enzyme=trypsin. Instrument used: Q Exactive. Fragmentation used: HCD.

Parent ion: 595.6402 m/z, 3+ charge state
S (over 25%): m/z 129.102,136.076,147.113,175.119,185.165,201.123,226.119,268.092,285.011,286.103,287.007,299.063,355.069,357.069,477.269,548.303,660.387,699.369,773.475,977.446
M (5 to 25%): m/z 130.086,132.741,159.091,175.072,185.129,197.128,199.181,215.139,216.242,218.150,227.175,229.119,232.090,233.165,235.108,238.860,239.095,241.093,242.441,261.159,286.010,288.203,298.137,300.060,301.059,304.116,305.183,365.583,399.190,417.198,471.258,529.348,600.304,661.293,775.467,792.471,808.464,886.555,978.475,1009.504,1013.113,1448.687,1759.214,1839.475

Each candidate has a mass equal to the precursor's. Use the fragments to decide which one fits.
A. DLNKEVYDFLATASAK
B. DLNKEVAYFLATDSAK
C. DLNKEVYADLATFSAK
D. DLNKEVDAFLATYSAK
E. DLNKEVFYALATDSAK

A, peptide DLNKEVYDFLATASAK.

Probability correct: 99%
Peak annotations: 129.102 = y1-H2O, 130.086 = y1-NH3, 136.076 = immonium Y, 147.113 = y1, 201.123 = a2, 218.150 = y2, 229.119 = b2, 305.183 = y3, 471.258 = b4, 477.269 = y5, 548.303 = y6, 600.304 = b5, 699.369 = b6, 808.464 = y8, 977.446 = b8